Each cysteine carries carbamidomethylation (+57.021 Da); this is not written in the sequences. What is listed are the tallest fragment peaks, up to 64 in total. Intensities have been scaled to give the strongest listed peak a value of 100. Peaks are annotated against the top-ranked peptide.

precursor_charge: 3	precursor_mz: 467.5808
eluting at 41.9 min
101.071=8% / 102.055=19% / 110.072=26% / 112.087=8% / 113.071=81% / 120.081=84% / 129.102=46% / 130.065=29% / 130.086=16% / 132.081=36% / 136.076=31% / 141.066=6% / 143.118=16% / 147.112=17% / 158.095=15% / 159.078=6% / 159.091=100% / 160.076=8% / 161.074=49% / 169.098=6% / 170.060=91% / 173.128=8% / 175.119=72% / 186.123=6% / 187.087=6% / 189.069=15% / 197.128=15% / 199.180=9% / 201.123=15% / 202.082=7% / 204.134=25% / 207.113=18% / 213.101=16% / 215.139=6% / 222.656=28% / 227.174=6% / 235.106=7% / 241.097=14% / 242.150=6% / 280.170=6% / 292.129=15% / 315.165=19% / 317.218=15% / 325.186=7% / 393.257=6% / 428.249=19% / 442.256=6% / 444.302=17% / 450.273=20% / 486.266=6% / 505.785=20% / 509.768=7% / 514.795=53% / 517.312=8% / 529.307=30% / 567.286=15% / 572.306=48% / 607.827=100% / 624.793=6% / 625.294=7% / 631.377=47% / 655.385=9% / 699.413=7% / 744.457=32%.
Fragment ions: [(175.119, "y1"), (444.302, "y3"), (222.656, "y3 2+"), (280.170, "y4 2+"), (393.257, "y6 2+"), (450.273, "y7 2+"), (514.795, "y8 2+"), (572.306, "y9 2+"), (607.827, "y10 2+"), (158.095, "y1-NH3"), (655.385, "y5-NH3"), (505.785, "y8-H2O 2+"), (102.055, "imm E"), (112.087, "imm R-NH3"), (159.091, "imm W")]
First choice: WADENILDLRR
Posterior probability: 99%
Precursor error: -0.2 ppm
Cleavages seen: 8 of 10
Protein: Trehalose-phosphatase (TGGT1_297720, S7VZF6)
Order taken from the database: L9-R10

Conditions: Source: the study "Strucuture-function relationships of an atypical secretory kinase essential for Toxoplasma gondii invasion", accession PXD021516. The sample was obtained from Toxoplasma gondii GT1. Protease for the digest: trypsin. The mass spectrometer was Q Exactive Plus.